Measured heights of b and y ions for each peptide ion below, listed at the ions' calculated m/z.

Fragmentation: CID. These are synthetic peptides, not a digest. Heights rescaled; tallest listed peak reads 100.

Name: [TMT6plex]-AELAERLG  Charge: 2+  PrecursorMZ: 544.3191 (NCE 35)
189.123: 2 <y(2)>
273.156: 5 <y(5)++>
301.207: 8 <b(1)>
329.698: 1 <y(6)++>
345.224: 30 <y(3)>
430.250: 46 <b(2)>
450.261: 100 <b(6)++>
474.267: 2 <y(4)>
506.803: 15 <b(7)++>
614.371: 40 <b(4)>
658.388: 31 <y(6)>
743.414: 49 <b(5)>
787.431: 17 <y(7)>

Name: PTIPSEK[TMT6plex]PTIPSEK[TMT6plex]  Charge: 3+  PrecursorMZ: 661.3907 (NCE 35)
312.192: 4 <b(3)>
345.205: 5 <y(4)++>
376.276: 3 <y(1)>
401.747: 1 <y(5)++>
491.792: 15 <b(7)++>
500.797: 3 <y(7)++>
505.318: 1 <y(2)>
540.319: 1 <b(8)++>
590.842: 5 <b(9)++>
592.350: 3 <y(3)>
625.319: 5 <b(6)>
647.384: 28 <b(10)++>
679.426: 6 <y(8)++>
689.403: 32 <y(4)>
743.948: 2 <y(9)++>
787.464: 2 <y(10)++>
802.487: 3 <y(5)>
803.948: 1 <b(13)++>
835.990: 100 <y(11)++>
892.532: 6 <y(12)++>
903.535: 2 <y(6)>
943.056: 3 <y(13)++>
982.577: 6 <b(7)>
1000.588: 9 <y(7)>

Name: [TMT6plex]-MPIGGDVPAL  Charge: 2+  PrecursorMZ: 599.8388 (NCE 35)
300.192: 53 <y(3)>
361.211: 2 <b(1)>
399.260: 2 <y(4)>
514.287: 3 <y(5)>
571.348: 9 <b(3)>
628.330: 2 <y(7)>
800.417: 3 <b(6)>
838.467: 2 <y(9)>
899.486: 100 <b(7)>
1067.576: 1 <b(9)>

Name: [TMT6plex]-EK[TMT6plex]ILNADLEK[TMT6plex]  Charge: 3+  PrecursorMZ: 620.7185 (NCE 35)
359.213: 24 <b(1)>
376.276: 47 <y(1)>
415.281: 25 <b(3)++>
471.823: 57 <b(4)++>
505.318: 31 <y(2)>
516.300: 1 <y(7)++>
528.845: 100 <b(5)++>
564.363: 33 <b(6)++>
572.842: 10 <y(8)++>
618.402: 1 <y(3)>
678.419: 24 <b(8)++>
716.471: 3 <b(2)>
733.429: 16 <y(4)>
742.940: 23 <b(9)++>
751.471: 15 <y(9)++>
804.466: 32 <y(5)>
829.555: 2 <b(3)>
918.509: 19 <y(6)>
942.639: 4 <b(4)>
1031.593: 5 <y(7)>
1144.677: 2 <y(8)>
1242.746: 1 <b(7)>

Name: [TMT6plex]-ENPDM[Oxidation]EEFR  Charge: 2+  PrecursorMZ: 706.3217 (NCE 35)
322.187: 47 <y(2)>
359.213: 11 <b(1)>
451.230: 13 <y(3)>
473.256: 22 <b(2)>
570.308: 2 <b(3)>
580.273: 2 <y(4)>
685.335: 100 <b(4)>
727.308: 37 <y(5)>
832.371: 5 <b(5)>
842.335: 1 <y(6)>
939.388: 12 <y(7)>
961.413: 12 <b(6)>
1053.431: 13 <y(8)>
1090.456: 39 <b(7)>
1237.524: 6 <b(8)>

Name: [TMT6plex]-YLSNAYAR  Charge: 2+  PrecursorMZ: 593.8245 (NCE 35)
175.119: 12 <y(1)>
246.156: 3 <y(2)>
393.234: 48 <b(1)>
409.219: 6 <y(3)>
480.257: 10 <y(4)>
506.318: 34 <b(2)>
681.331: 45 <y(6)>
707.393: 43 <b(4)>
778.430: 100 <b(5)>
794.416: 75 <y(7)>
941.493: 67 <b(6)>
1012.530: 54 <b(7)>

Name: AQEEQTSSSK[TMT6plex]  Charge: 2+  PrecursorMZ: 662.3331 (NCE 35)
200.103: 7 <b(2)>
329.146: 12 <b(3)>
369.713: 5 <y(5)++>
376.276: 61 <y(1)>
433.743: 10 <y(6)++>
458.188: 12 <b(4)>
463.308: 68 <y(2)>
498.264: 7 <y(7)++>
550.340: 93 <y(3)>
562.785: 41 <y(8)++>
586.247: 39 <b(5)>
626.815: 34 <y(9)++>
637.372: 100 <y(4)>
687.294: 12 <b(6)>
738.419: 98 <y(5)>
774.326: 17 <b(7)>
861.358: 15 <b(8)>
866.478: 37 <y(6)>
948.391: 22 <b(9)>
995.521: 17 <y(7)>
1124.563: 20 <y(8)>

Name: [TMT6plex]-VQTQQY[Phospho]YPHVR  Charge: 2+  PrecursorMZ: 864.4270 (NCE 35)
274.187: 12 <y(2)>
329.239: 48 <b(1)>
411.246: 6 <y(3)>
457.297: 50 <b(2)>
508.299: 100 <y(4)>
558.345: 24 <b(3)>
636.282: 4 <y(9)++>
671.362: 46 <y(5)>
686.403: 36 <b(4)>
700.311: 3 <y(10)++>
727.837: 20 <b(9)++>
777.371: 31 <b(10)++>
814.462: 47 <b(5)>
914.392: 36 <y(6)>
1042.451: 14 <y(7)>
1057.492: 47 <b(6)>
1220.555: 77 <b(7)>
1271.557: 47 <y(9)>
1317.608: 4 <b(8)>
1399.615: 4 <y(10)>
1454.667: 24 <b(9)>
1553.735: 25 <b(10)>